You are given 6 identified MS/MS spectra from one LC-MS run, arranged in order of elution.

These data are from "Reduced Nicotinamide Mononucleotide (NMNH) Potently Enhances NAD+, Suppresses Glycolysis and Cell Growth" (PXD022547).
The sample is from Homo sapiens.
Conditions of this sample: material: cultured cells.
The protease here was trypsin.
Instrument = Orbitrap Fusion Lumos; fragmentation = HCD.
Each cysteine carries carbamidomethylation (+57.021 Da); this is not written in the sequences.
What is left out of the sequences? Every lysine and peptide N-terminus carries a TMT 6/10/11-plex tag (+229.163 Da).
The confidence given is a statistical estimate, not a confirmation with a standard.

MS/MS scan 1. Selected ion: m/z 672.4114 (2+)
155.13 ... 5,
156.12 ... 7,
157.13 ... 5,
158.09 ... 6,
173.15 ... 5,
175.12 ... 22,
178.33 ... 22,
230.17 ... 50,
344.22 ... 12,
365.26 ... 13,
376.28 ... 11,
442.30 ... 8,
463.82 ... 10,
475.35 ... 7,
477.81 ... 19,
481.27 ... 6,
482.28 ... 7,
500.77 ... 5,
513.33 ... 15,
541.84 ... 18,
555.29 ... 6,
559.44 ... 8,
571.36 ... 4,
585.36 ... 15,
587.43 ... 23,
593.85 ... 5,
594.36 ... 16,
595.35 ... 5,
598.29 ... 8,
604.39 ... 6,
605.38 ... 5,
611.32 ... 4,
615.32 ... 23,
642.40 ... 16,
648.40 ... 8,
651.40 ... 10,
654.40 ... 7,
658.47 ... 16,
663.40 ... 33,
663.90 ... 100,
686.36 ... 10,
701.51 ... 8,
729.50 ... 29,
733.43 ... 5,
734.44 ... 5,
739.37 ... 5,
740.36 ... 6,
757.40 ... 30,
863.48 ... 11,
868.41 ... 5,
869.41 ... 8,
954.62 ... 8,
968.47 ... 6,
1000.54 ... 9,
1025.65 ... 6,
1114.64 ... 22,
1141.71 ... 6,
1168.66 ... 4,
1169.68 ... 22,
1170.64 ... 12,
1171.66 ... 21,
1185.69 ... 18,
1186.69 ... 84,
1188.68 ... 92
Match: KAAPGAAGSR
Confidence: confident, 99%
Intensity explained: 45%
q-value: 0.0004
Protein match: Histone H1.10 (H1-10, Q92522)
Protein's organism: Homo sapiens
Precursor neutral mass: 1342.808 Da
Residues the ladder does not order: P4-G5
Matched peaks:
* 663.90 = parent-NH3^2+
* 230.17 = intact tag
* 663.40 = parent-H2O^2+
* 757.40 = y9
* 729.50 = b3
* 587.43 = b1
* 615.32 = y7
* 175.12 = y1
* 477.81 = b6^2+
* 541.84 = b8^2+
* 658.47 = b2
* 513.33 = b7^2+
* 585.36 = b9^2+
* 686.36 = y8
* 701.51 = a3
* 954.62 = b6
* 559.44 = a1
* 442.30 = b5^2+
* 1025.65 = b7
* 158.09 = y1-NH3
* 740.36 = y9-NH3

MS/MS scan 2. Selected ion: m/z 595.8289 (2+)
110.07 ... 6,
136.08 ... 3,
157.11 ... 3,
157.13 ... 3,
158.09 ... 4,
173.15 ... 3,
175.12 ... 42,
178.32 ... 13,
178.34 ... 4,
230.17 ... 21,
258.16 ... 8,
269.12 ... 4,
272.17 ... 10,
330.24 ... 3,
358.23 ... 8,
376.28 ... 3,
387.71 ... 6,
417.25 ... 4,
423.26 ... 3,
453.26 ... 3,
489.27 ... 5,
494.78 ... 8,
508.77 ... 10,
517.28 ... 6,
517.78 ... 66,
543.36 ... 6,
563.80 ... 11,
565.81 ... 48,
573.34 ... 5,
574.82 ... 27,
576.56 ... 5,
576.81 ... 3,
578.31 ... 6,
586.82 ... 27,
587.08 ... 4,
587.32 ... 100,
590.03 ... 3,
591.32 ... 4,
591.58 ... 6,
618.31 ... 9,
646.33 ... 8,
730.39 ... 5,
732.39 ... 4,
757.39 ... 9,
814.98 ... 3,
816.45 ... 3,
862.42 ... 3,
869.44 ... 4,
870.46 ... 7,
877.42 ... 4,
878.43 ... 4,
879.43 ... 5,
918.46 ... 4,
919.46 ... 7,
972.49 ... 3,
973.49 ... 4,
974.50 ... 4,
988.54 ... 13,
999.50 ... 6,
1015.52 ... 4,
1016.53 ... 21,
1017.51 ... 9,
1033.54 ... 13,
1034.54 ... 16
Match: QMERLER
Confidence: fairly confident, 90%
Intensity explained: 37%
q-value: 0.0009
Protein match: Eukaryotic translation initiation factor 2 subunit 1 (EIF2S1, P05198)
Protein's organism: Homo sapiens
Precursor neutral mass: 1189.643 Da
Residues the ladder does not order: L5-E6
Matched peaks:
* 587.32 = parent-NH3^2+
* 175.12 = y1
* 586.82 = parent-H2O^2+
* 230.17 = intact tag
* 508.77 = b6^2+
* 618.31 = b3
* 757.39 = b4-NH3
* 358.23 = b1
* 387.71 = b4^2+
* 489.27 = b2
* 417.25 = y3
* 158.09 = y1-NH3
* 330.24 = a1
* 157.11 = y1-H2O

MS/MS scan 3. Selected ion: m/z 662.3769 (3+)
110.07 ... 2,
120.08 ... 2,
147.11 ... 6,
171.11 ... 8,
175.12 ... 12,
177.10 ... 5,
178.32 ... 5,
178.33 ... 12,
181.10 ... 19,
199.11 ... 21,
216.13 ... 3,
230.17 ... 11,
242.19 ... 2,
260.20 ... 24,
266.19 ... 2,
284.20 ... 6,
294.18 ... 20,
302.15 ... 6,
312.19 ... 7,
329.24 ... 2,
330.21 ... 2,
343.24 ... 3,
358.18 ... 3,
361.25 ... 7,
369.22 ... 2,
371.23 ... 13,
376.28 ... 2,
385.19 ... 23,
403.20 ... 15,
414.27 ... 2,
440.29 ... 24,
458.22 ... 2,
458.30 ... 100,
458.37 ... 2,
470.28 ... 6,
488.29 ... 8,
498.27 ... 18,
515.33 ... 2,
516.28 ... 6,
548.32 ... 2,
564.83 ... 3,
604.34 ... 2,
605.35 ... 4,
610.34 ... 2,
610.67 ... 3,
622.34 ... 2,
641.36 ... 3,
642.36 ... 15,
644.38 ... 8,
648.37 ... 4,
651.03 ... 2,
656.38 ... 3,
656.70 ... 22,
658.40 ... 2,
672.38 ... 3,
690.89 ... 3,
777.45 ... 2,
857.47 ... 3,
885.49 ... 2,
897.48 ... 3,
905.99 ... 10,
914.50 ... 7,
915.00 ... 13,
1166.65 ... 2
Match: VQERDKEPLQER
Confidence: fairly confident, 90%
Intensity explained: 17%
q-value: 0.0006
Protein match: Myopalladin (MYPN, Q86TC9)
Protein's organism: Homo sapiens
Precursor neutral mass: 1984.109 Da
Residues the ladder does not order: Q2-R4, K6-E7, P8-L9, Q10-E11
Matched peaks:
* 656.70 = parent-NH3^3+
* 642.36 = y5
* 175.12 = y1
* 230.17 = intact tag
* 905.99 = b11^2+
* 672.38 = b7^2+
* 656.38 = parent-H2O^3+
* 897.48 = b11-NH3^2+
* 564.83 = y7^2+
* 857.47 = b5
* 622.34 = y8^2+
* 329.24 = b1
* 777.45 = b9^2+

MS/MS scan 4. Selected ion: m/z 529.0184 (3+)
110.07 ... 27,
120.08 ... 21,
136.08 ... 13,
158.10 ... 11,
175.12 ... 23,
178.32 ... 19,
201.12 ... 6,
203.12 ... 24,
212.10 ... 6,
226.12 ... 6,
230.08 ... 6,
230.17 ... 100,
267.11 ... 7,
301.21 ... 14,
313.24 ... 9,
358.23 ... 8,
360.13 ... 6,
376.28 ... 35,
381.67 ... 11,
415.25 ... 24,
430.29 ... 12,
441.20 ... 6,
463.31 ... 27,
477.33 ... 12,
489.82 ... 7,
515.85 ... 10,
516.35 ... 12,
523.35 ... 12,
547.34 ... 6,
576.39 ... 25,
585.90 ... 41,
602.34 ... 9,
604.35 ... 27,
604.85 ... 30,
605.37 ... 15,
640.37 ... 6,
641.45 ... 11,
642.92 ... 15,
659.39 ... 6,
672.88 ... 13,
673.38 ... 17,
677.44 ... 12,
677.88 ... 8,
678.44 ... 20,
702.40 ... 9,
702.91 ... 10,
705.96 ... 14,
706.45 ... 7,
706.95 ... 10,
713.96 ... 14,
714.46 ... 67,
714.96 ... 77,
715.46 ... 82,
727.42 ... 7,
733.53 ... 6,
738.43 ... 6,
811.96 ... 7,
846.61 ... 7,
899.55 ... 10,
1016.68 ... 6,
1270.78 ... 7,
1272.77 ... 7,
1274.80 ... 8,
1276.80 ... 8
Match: ANPQVLKK
Confidence: fairly confident, 90%
Intensity explained: 24%
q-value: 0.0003
Protein match: Isoform Gamma-1 of Serine/threonine-protein phosphatase 2A 56 kDa regulatory subunit gamma isoform (PPP2R5C, Q13362-2)
Protein's organism: Homo sapiens
Precursor neutral mass: 1584.033 Da
Residues the ladder does not order: P3-Q4
Matched peaks:
* 230.17 = intact tag
* 585.90 = y6^2+
* 376.28 = y1
* 415.25 = b2
* 642.92 = y7^2+
* 301.21 = b1
* 523.35 = parent-NH3^3+
* 846.61 = y3
* 640.37 = b4
* 733.53 = y2

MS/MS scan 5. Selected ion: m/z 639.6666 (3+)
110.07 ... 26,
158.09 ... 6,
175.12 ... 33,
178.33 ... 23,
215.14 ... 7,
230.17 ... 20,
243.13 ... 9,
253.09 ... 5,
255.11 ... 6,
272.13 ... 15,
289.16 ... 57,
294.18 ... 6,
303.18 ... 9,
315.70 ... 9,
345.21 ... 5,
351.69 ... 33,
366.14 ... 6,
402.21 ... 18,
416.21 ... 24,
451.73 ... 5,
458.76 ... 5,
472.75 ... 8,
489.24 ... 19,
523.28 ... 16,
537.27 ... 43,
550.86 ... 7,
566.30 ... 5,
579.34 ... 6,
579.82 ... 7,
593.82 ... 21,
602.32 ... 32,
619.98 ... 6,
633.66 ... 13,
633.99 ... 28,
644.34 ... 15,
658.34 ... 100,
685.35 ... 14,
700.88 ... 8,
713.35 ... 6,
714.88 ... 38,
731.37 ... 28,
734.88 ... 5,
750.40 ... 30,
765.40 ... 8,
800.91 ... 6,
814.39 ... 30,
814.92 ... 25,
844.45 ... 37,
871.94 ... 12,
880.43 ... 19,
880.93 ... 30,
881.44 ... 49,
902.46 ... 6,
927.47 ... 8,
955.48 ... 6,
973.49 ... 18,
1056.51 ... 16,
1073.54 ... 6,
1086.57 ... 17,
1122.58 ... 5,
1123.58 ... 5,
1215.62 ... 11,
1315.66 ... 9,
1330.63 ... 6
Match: SNRDELELELAENR
Confidence: confident, 99%
Intensity explained: 72%
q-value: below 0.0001
Protein match: Nuclear mitotic apparatus protein 1 (NUMA1, Q14980)
Protein's organism: Homo sapiens
Precursor neutral mass: 1915.978 Da
Residues the ladder does not order: S1-R3
Matched peaks:
* 658.34 = b9^2+
* 289.16 = y2
* 537.27 = b7^2+
* 714.88 = b10^2+
* 844.45 = y7
* 351.69 = b4^2+
* 175.12 = y1
* 602.32 = y5
* 814.39 = b5-NH3
* 750.40 = b11^2+
* 731.37 = y6
* 633.99 = parent-NH3^3+
* 814.92 = b12^2+
* 416.21 = b5^2+
* 593.82 = b8^2+
* 230.17 = intact tag
* 489.24 = y4
* 973.49 = y8
* 1086.57 = y9
* 1056.51 = b7-NH3
* 272.13 = y2-NH3
* 685.35 = b4-NH3
* 633.66 = parent-H2O^3+
* 871.94 = b13^2+
* 1215.62 = y10
* 1315.66 = b9
* 243.13 = internal-EL
* 927.47 = b6-NH3
* 472.75 = b6^2+
* 215.14 = internal-EL-CO
* 294.18 = b3^2+
* 713.35 = y6-H2O
* 158.09 = y1-NH3
* 1073.54 = b7
* 1330.63 = y11
* 955.48 = y8-H2O
* 734.88 = y12-H2O^2+

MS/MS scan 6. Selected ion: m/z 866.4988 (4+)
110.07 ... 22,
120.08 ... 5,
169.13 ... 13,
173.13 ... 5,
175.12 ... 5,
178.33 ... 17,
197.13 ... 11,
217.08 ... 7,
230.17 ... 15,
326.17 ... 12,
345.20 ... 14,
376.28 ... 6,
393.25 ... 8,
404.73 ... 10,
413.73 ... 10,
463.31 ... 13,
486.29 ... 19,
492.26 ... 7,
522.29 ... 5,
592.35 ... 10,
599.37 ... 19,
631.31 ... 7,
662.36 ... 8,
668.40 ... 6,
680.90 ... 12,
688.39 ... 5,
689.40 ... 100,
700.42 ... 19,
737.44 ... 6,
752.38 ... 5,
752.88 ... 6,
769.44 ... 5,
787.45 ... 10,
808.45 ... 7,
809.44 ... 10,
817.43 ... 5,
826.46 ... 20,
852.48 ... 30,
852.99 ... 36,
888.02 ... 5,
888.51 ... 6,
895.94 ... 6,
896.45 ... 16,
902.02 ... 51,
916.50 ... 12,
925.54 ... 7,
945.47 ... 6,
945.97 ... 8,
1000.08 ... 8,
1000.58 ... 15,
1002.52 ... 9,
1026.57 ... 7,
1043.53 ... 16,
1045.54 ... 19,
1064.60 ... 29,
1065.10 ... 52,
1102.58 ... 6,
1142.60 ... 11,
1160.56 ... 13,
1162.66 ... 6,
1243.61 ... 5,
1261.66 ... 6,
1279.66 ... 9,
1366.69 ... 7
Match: DFPVESVKLTEVPVEPVLTVHPESK
Confidence: confident, 99%
Intensity explained: 66%
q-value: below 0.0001
Protein match: Pinin (PNN, Q9H307)
Protein's organism: Homo sapiens
Precursor neutral mass: 3461.966 Da
Residues the ladder does not order: P3-V4, S6-K8, T10-E11, P13-V14, P16-V17
Matched peaks:
* 689.40 = y4
* 1065.10 = b15^2+ 13C
* 902.02 = b12^2+
* 852.99 = b11^2+ 13C
* 852.48 = b11^2+
* 1064.60 = b15^2+
* 110.07 = immonium H
* 826.46 = y5
* 1000.58 = b14^2+ 13C
* 230.17 = intact tag
* 345.20 = b1
* 169.13 = internal-PV-CO
* 463.31 = y2
* 326.17 = internal-PVE
* 680.90 = b8^2+
* 197.13 = internal-PV
* 809.44 = y5-NH3
* 592.35 = y3
* 413.73 = y5^2+
* 404.73 = y5-H2O^2+
* 1000.08 = b14^2+
* 808.45 = y5-H2O
* 217.08 = internal-ES
* 1026.57 = y7
* 492.26 = b2
* 925.54 = y6
* 737.44 = b9^2+
* 376.28 = y1
* 1162.66 = b17^2+
* 668.40 = y10^2+
* 817.43 = b5
* 522.29 = internal-PVEPV
* 120.08 = immonium F
* 688.39 = b4
Probable co-eluting peptide: AGQLTSEEDTLSLVTADHSHVFSFGGYPLR, charge 4, m/z 866.69; its peaks: y1 175.12, b3 486.29, b4 599.37, y6 662.36, b5 700.42, b6 787.45, b7 916.50, y9 1043.53, b8 1045.54, y10 1142.60, b9 1160.56, y11 1279.66, y12 1366.69